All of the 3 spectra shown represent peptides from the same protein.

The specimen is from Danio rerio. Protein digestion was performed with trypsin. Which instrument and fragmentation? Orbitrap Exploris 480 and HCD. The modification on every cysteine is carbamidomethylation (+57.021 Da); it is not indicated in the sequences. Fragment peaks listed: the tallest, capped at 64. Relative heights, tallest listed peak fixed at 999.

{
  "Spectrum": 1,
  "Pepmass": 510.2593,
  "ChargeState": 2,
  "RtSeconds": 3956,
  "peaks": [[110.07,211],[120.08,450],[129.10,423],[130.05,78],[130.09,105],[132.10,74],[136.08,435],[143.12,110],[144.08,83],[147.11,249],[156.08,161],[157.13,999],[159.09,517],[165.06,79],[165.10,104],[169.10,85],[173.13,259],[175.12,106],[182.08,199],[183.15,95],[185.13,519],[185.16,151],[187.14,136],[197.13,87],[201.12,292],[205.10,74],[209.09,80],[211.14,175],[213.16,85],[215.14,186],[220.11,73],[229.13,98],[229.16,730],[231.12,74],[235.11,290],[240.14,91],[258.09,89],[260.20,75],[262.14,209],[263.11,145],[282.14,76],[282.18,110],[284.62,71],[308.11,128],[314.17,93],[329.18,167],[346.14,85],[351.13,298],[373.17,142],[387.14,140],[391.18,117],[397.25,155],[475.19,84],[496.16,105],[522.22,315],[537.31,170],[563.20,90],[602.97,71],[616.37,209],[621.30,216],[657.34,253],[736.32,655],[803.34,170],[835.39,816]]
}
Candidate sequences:
* ALVDVMEDK (high)
Fragment matches: {"129.10": "y1-18", "130.09": "y1-17", "147.11": "y1", "157.13": "a2", "185.13": "b2", "262.14": "y2", "314.17": "int(VDV)", "346.14": "int(DVM)", "373.17": "y3-18", "391.18": "y3", "475.19": "int(DVME)", "522.22": "y4", "621.30": "y5", "736.32": "y6", "835.39": "y7"}

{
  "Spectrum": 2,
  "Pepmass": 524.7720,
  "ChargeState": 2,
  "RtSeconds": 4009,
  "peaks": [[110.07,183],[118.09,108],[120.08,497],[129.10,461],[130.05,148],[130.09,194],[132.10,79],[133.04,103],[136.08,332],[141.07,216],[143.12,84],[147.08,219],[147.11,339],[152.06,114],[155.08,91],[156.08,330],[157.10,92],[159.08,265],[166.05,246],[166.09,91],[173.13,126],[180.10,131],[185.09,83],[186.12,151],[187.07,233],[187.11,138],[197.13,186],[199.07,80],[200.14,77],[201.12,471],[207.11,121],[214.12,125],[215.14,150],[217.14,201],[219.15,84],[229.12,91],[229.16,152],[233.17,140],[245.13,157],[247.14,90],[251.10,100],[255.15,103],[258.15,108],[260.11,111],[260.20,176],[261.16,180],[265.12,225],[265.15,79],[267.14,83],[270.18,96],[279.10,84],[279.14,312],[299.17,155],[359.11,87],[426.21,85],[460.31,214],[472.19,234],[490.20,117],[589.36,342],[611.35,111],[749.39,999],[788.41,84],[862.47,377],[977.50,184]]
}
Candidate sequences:
* ADLCESILK (high)
Fragment matches: {"129.10": "y1-18", "130.09": "y1-17", "133.04": "C(cam) immonium", "147.11": "y1", "159.08": "a2", "187.07": "b2", "260.20": "y2", "460.31": "y4", "490.20": "int(LCES)", "589.36": "y5", "749.39": "y6", "862.47": "y7", "977.50": "y8"}

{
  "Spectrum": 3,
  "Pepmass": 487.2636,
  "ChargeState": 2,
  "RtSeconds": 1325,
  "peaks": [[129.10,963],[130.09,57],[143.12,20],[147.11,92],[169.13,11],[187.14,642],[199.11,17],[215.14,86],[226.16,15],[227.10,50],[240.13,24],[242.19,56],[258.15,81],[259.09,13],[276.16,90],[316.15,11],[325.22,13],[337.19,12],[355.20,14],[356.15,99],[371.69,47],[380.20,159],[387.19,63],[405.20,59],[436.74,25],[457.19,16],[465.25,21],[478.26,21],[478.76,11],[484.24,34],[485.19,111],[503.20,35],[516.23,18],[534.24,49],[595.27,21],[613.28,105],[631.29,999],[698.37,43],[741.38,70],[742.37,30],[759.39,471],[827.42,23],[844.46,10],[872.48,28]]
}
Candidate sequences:
* TLKPEEEK (high)
Fragment matches: {"129.10": "y1-18", "130.09": "y1-17", "147.11": "y1", "187.14": "a2", "199.11": "int(PE-28)", "215.14": "b2", "226.16": "int(KP)", "227.10": "int(PE)", "242.19": "int(LK)", "258.15": "y2-18", "259.09": "int(EE)", "276.16": "y2", "316.15": "y5^2+", "325.22": "b3-18", "337.19": "int(KPE-18)", "355.20": "int(KPE)", "356.15": "int(PEE)", "371.69": "y6-17^2+", "380.20": "y6^2+", "387.19": "y3-18", "405.20": "y3", "436.74": "y7^2+", "478.26": "p-18^2+", "484.24": "int(KPEE)", "485.19": "int(PEEE)", "516.23": "y4-18", "534.24": "y4", "613.28": "y5-18", "631.29": "y5", "698.37": "b6", "741.38": "y6-18", "759.39": "y6", "827.42": "b7", "872.48": "y7"}

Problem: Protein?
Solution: L-lactate dehydrogenase A chain (ldha, Q9PVK5).

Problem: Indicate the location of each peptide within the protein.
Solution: ALVDVMEDK (50-58), ADLCESILK (258-266), TLKPEEEK (308-315).

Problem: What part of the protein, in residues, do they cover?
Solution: 26 of 333 residues covered (8%).